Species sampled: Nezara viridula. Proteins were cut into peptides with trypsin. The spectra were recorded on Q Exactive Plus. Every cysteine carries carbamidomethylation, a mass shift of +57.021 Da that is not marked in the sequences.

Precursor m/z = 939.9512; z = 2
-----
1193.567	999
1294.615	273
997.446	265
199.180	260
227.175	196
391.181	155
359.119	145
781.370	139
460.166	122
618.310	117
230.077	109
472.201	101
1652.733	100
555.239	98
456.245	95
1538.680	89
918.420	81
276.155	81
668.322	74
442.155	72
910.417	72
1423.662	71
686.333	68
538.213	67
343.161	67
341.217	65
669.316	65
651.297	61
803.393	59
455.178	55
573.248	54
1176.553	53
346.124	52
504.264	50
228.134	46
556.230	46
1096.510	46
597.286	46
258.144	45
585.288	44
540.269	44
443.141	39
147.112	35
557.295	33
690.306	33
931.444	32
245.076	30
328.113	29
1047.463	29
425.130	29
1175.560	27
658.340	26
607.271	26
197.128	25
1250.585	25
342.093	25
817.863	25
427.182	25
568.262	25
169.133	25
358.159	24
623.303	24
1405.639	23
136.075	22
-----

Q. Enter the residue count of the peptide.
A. The peptide has 16 residues.

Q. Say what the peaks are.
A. y1 +K 147.11 | y2 +E 276.16 | y3 +D 391.18 | y4 +I 504.26 | y5 +N 618.31 | y6 +Y 781.37 | y7 +E 910.42 | y8 +S 997.45 | y9 +V 1096.51 | y10 +P 1193.57 | y10²⁺ 597.29 | y11 +T 1294.62 | y12 +E 1423.66 | y13 +D 1538.68 | y14 +N 1652.73 | b2 +IL 227.18 | b3 +N 341.22 | b4 +D 456.25 | b5 +E 585.29 | b6 +T 686.33 | y2-H2O 258.14 | y10-H2O 1175.56 | y12-H2O 1405.64 | y14-H2O²⁺ 817.86 | b5-NH3 568.26 | b6-H2O 668.32 | a2 199.18 | a5 557.30 | a6 658.34 | prec-NH3²⁺ 931.44 | PV-CO internal 169.13 | PV internal 197.13 | LN internal 228.13 | ND internal 230.08 | DE internal 245.08 | DET-H2O internal 328.11 | LND internal 343.16 | DET internal 346.12 | IDE internal 358.16 | NDE internal 359.12 | NDET internal 460.17 | LNDE internal 472.20 | PVSEYN internal 690.31 | immonium Y 136.08

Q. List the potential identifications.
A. ILNDETPVSEYNIDEK (99%)

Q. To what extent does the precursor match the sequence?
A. The theoretical value, m/z 939.9520, yields a relative error of -0.9 ppm.